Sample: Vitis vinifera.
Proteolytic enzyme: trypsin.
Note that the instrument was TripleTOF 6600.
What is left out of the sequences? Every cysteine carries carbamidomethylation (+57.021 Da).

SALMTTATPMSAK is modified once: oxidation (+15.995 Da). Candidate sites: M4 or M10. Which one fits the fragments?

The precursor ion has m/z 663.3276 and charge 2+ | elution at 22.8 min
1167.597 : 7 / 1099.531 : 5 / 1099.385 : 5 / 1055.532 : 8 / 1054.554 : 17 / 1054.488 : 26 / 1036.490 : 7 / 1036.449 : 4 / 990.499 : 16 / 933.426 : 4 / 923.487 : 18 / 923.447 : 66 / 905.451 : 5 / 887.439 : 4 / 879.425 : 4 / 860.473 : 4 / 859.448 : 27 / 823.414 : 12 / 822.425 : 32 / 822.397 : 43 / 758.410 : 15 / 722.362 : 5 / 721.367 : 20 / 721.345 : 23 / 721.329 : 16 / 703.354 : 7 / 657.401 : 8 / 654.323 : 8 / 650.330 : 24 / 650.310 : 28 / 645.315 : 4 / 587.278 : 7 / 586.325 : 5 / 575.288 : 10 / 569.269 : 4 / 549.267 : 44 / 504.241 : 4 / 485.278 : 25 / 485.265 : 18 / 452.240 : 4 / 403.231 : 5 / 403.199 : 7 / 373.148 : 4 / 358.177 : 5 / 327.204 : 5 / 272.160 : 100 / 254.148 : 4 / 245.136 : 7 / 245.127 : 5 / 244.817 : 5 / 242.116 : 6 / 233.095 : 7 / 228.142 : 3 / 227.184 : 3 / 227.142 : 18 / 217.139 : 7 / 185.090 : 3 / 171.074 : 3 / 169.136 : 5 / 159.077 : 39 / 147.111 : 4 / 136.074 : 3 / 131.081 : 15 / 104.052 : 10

The modification is located at M10, i.e. SALMTTATPM[+15.9949]SAK. On the basis of y5 at 549.267, y8 at 822.397 and y9 at 923.447, the site that fits is M10, not M4.

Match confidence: 99%
Annotation: 272.16 b3; 923.45 y9; 549.27 y5; 822.40 y8; 159.08 b2; 650.31 y6; 859.45 y9-CH4SO; 1054.49 y10; 721.35 y7; 485.27 y5-CH4SO; 990.50 y10-CH4SO; 131.08 a2; 758.41 y8-CH4SO; 823.41 y8 iso1; 575.29 y11-H2O++; 104.05 immonium M; 654.32 precursor-H2O++; 217.14 internal LM-CO; 587.28 b6-H2O; 703.35 y7-H2O; 233.10 internal MT; 1036.49 y10-H2O; 403.20 b4; 245.13 internal LM; 586.33 y6-CH4SO; 905.45 y9-H2O; 147.11 y1; 254.15 b3-H2O; 504.24 b5